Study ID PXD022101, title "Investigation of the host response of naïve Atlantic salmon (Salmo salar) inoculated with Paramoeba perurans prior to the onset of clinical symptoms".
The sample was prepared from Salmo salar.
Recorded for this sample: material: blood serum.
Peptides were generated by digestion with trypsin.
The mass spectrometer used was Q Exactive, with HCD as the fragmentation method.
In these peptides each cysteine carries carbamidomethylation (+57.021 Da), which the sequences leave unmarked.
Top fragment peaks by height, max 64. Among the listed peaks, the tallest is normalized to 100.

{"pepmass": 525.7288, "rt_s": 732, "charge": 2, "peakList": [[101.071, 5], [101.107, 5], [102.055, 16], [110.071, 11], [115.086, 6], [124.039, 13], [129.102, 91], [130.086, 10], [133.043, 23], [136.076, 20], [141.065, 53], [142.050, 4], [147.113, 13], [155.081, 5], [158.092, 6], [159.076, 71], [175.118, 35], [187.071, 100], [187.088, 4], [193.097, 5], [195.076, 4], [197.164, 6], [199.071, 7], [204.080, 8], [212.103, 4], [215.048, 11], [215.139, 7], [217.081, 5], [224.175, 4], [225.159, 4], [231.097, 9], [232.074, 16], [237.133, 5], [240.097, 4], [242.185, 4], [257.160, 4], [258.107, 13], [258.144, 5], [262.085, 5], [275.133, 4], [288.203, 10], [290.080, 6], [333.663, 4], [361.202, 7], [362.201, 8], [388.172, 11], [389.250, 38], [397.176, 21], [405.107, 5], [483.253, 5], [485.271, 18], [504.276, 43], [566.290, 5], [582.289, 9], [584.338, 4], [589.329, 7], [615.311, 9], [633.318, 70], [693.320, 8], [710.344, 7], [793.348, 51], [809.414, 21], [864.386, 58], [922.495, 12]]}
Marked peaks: 187.07: b2, 159.08: a2, 633.32: y5, 864.39: y7, 793.35: y6, 504.28: y4, 389.25: y3, 175.12: y1, 133.04: imm C(cam), 397.18: y6++, 232.07: int(AC), 102.06: imm E, 258.11: b3, 388.17: y6-H2O++, 288.20: y2, 615.31: y5-H2O, 204.08: int(AC-CO), 215.14: int(TL), 199.07: int(DT-H2O), 158.09: y1-NH3, 290.08: int(CE), 262.09: int(CE-CO), 217.08: int(DT), 405.11: int(CED), 240.10: b3-H2O
Ranking:
1. GEACEDTLR - near certain
Molecular formula: C40H67N13O18S | Calculated monoisotopic mass: 1049.4448 Da | Mass error: -1.6 ppm | Matched intensity: 60% | Backbone bonds with an ion: 7 of 8 | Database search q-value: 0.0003 | Source protein: Complement component C8 alpha chain (c8a, A0A1S3LZ65) | Position in protein: 557-565 | Species: Salmo salar